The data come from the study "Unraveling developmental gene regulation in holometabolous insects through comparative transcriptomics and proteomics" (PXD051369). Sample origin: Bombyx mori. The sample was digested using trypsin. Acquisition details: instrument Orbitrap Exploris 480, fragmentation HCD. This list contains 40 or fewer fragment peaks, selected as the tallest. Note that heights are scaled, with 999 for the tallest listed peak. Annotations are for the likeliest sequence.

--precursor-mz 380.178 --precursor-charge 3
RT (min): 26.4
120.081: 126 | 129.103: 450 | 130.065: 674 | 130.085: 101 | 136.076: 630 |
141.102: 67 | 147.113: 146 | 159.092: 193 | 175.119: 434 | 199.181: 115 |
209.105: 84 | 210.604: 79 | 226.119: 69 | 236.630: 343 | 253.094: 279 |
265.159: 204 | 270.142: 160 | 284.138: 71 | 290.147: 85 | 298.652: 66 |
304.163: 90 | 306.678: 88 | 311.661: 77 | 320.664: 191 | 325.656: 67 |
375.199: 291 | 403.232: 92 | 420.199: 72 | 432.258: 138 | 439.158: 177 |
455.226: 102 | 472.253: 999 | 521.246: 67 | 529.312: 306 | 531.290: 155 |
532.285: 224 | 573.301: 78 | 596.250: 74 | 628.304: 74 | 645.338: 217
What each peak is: {"147.113": "y1 +K", "209.105": "b2 +HA", "439.158": "b4 +DD", "129.103": "y1-H2O", "130.085": "y1-NH3", "120.081": "imm F", "136.076": "imm Y"}
Leading candidate: HADDYDFKK - good
Elemental formula: C51H71N13O17; Explained intensity: 22%; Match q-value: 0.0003; Order taken from the database: H1-A2, Y5-K8